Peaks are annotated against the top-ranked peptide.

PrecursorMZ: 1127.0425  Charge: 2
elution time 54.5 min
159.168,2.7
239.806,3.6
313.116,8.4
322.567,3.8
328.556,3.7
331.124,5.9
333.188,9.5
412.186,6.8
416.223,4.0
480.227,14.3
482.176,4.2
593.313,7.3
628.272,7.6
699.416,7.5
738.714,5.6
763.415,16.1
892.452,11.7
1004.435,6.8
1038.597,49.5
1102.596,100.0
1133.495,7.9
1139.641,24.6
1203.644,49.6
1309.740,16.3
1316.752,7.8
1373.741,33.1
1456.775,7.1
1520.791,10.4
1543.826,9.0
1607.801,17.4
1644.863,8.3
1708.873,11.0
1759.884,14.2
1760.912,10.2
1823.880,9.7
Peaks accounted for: b4-H2O+ = 313.116, b4+ = 331.124, y3+ = 333.188, b5-H2O+ = 412.186, y4-CH4SO+ = 416.223, y4+ = 480.227, y5+ = 593.313, y7-CH4SO+ = 699.416, y7+ = 763.415, y8+ = 892.452, y10-CH4SO+ = 1038.597, y10+ = 1102.596, b12-H2O+ = 1133.495, y11-CH4SO+ = 1139.641, y11+ = 1203.644, y13+ = 1373.741, y14+ = 1520.791, y15-CH4SO+ = 1543.826, y15+ = 1607.801, y16-CH4SO+ = 1644.863, y16+ = 1708.873, y17-CH4SO+ = 1759.884, y17+ = 1823.880
Peptide call: GGESVDTSM(+15.99)GLTPLEGLIM(+15.99)GTR [very high, 99%]
Mods: oxidation on M9 and oxidation on M19; Theoretical neutral mass: 2252.0664 Da; Precursor error: +1.8 ppm; Source protein: Acetate kinase (ackA, B0M9X0); Species: Anaerostipes caccae; Order not fixed by the main ion series: G1-S4, G10-L11, P13-L14, G16-L17, G20-R22

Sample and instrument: Organisms in this study: Anaerostipes caccae and Pseudoramibacter alactolyticus. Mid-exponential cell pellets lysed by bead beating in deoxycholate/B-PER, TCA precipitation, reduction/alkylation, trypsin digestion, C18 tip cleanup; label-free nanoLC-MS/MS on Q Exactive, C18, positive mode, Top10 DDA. Sample details: material: cells; time: mid-exponential phase. Enzyme: trypsin. Instrument used: Q Exactive. Fragmentation used: HCD.